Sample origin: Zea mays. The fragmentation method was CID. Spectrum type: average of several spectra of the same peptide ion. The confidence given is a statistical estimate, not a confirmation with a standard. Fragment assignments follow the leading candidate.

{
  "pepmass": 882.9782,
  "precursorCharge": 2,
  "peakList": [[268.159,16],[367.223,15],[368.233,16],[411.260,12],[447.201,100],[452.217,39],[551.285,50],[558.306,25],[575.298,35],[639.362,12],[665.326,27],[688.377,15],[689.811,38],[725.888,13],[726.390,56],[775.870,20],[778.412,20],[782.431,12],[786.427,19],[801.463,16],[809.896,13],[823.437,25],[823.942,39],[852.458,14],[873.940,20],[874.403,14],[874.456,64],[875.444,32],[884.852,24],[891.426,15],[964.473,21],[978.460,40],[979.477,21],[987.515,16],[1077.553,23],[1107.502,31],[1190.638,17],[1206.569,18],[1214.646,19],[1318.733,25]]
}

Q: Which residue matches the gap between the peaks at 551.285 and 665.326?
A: The difference is 114.041, which corresponds to asparagine (N), residue mass 114.043.

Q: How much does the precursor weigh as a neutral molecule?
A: 1763.942 Da [(m/z − 1.00728) × 2].

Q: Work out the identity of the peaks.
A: [(447.201, "y4"), (575.298, "y5 +K"), (688.377, "y6 +L"), (801.463, "y7 +L"), (987.515, "y9 +GE"), (1214.646, "y11 +NL"), (725.888, "y13^2 +HV"), (782.431, "y14^2 +L"), (452.217, "b4"), (551.285, "b5 +V"), (665.326, "b6 +N"), (778.412, "b7 +L"), (964.473, "b9 +GE"), (1077.553, "b10 +L"), (1190.638, "b11 +L"), (1318.733, "b12 +K"), (823.437, "b15^2 +PTE"), (874.456, "p-NH3^2"), (823.942, "b15^2 13C")]

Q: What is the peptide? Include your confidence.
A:
1. NSLHVNLGELLKPTET [confident, 99%]

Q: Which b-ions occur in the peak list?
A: b4, b5, b6, b7, b9, b10, b11, b12 and b15.

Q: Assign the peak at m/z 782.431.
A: The m/z 782.431 peak is y14^2, meaning the last 14 residues (LHVNLGELLKPTET), charge 2+.

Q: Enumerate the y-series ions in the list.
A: y4, y5, y6, y7, y9, y11, y13 and y14.